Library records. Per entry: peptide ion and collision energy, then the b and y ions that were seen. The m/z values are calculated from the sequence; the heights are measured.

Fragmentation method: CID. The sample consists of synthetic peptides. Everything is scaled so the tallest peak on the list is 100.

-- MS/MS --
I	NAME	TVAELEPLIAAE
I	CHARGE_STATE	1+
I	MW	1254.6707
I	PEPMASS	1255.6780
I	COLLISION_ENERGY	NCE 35
mass/charge, Relative (%), Ion
514.2871, 1, b5
613.3555, 47, y6
643.3297, 8, b6
740.3825, 2, b7
742.3981, 7, y7
853.4666, 17, b8
855.4822, 3, y8
966.5506, 100, b9
984.5248, 3, y9
1037.5878, 66, b10
1055.5619, 5, y10
1108.6249, 70, b11

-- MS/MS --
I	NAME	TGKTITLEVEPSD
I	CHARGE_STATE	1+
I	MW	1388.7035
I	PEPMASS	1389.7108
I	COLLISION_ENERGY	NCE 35
mass/charge, Relative (%), Ion
501.3031, 3, b5
602.3508, 1, b6
715.4349, 8, b7
844.4775, 12, b8
889.4149, 1, y8
943.5459, 30, b9
1072.5885, 100, b10
1169.6412, 3, b11
1231.6416, 5, y11
1256.6732, 7, b12
1288.6631, 1, y12

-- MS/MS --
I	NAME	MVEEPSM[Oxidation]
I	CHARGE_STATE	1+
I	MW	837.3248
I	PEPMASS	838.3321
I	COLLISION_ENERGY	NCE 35
mass/charge, Relative (%), Ion
253.0853, 6, y2
350.1380, 100, y3
479.1806, 11, y4
489.2014, 6, b4
586.2542, 2, b5
608.2232, 9, y5
673.2861, 10, b6

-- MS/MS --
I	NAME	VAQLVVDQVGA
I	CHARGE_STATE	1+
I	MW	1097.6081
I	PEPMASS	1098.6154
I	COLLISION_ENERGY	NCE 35
mass/charge, Relative (%), Ion
511.3239, 3, b5
610.3923, 6, b6
725.4192, 5, b7
853.4778, 24, b8
928.5098, 2, y9
952.5462, 100, b9
1009.5677, 15, b10

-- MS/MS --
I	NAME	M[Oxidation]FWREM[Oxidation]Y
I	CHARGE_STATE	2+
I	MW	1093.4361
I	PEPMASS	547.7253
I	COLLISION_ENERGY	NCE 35
mass/charge, Relative (%), Ion
182.0812, 17, y1
295.1111, 7, b2
329.1166, 5, y2
383.6707, 5, b5^2
457.1884, 100, b6^2
458.1591, 23, y3
474.2076, 3, y6^2
481.1904, 74, b3
614.2603, 73, y4
637.2915, 8, b4
766.3341, 8, b5
800.3396, 22, y5
913.3695, 29, b6
947.4080, 1, y6

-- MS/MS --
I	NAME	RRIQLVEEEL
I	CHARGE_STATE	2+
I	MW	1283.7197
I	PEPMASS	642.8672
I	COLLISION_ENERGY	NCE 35
mass/charge, Relative (%), Ion
261.1445, 1, y2
313.2095, 3, b2
334.2217, 5, b5^2
383.7560, 15, b6^2
390.1871, 1, y3
426.2935, 3, b3
448.2773, 73, b7^2
512.7985, 78, b8^2
519.2297, 2, y4
554.3521, 7, b4
564.8166, 2, y9^2
577.3198, 100, b9^2
618.2981, 3, y5
667.4362, 3, b5
731.3821, 1, y6
766.5046, 2, b6
895.5472, 2, b7
1024.5898, 2, b8
1128.6259, 1, y9

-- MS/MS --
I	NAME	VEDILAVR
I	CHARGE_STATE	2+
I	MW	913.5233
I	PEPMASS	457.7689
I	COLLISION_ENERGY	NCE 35
mass/charge, Relative (%), Ion
175.1190, 10, y1
229.1183, 43, b2
229.6579, 4, y4^2
274.1874, 10, y2
343.7134, 1, y6^2
344.1452, 24, b3
345.2245, 34, y3
570.3134, 13, b5
571.3926, 19, y5
641.3505, 6, b6
686.4196, 100, y6
740.4189, 5, b7
815.4622, 7, y7

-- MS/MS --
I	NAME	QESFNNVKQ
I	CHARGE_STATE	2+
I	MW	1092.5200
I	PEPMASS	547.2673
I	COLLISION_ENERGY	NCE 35
mass/charge, Relative (%), Ion
258.1085, 54, b2
275.1714, 100, y2
301.6665, 8, y5^2
345.1405, 4, b3
374.2398, 46, y3
375.2007, 12, y6^2
418.7167, 46, y7^2
474.2327, 8, b8^2
483.2380, 12, y8^2
488.2827, 50, y4
492.2089, 12, b4
602.3256, 65, y5
606.2518, 8, b5
720.2947, 12, b6
749.3940, 27, y6
819.3632, 42, b7
836.4261, 100, y7
947.4581, 31, b8